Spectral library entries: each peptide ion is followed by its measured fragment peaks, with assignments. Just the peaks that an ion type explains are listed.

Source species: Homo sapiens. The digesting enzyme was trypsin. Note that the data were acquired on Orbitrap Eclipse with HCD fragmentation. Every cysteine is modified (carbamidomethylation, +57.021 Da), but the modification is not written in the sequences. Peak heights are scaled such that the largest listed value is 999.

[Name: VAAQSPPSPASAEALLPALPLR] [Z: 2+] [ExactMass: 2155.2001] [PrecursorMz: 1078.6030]
850.9890(999) y17²⁺ 13C
850.4885(859) y17²⁺
666.4251(276) y6
1699.9846(245) y17
1418.8419(214) y14
1602.9344(151) y16
1788.0153(97) y18 13C
385.2549(80) y3
1787.0112(74) y18
779.5123(64) y7
1092.6710(59) y10
963.6454(51) y9
1251.7402(45) y12 13C
457.2376(44) b5
282.1434(44) internal SPP
171.1130(42) b2
1250.7423(41) y12
1505.8629(39) y15
439.2250(38) b5-H2O
894.0215(35) y18²⁺
242.1499(34) b3
157.0972(32) internal SP-CO
200.1027(32) internal AQ
185.0921(31) internal SP
271.1396(29) internal AAQ
175.1190(27) y1
287.1336(27) internal AQS
358.1704(27) internal AAQS
536.2856(25) b6-H2O
498.3402(25) y4
429.2472(25) a5
216.0974(25) internal QS
Chance of being right: 0.99

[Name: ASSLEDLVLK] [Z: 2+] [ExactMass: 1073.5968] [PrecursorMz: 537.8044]
716.4211(999) y6
916.5284(622) y8
829.5023(482) y7
129.1021(477) y1-H2O
131.0814(409) a2
228.0971(325) b3-H2O
147.1127(272) y1
260.1952(269) y2
457.2306(250) internal EDLV
587.3769(232) y5
359.2658(225) y3
159.0757(186) b2
130.0859(141) y1-NH3
Chance of being right: 0.99

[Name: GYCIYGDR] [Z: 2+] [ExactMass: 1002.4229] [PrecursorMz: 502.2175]
136.0753(999) imm. Y
510.2294(939) y4
783.3391(881) y6
193.0965(711) a2
623.3136(606) y5
175.1187(579) y1
133.0426(435) imm. C(cam)
381.1220(234) b3
347.1658(220) y3
493.2079(147) p-H2O²⁺
221.0928(110) b2
330.1390(104) y3-NH3
Chance of being right: 0.99

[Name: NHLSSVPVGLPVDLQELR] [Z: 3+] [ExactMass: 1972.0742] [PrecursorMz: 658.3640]
969.5330(999) y8
620.3130(486) b6-H2O
638.3251(384) b6
485.2674(319) y8²⁺
773.4130(305) y6
891.4677(273) b9
169.1338(260) internal VP-CO
872.4817(183) y7
175.1186(126) y1
521.2419(102) b5-H2O
254.1495(94) internal PVG
197.1278(87) internal VP
452.2234(85) b4
1139.6432(81) y10
365.1936(78) b3
312.1532(75) internal PVD
368.1919(73) b7²⁺
Chance of being right: 0.99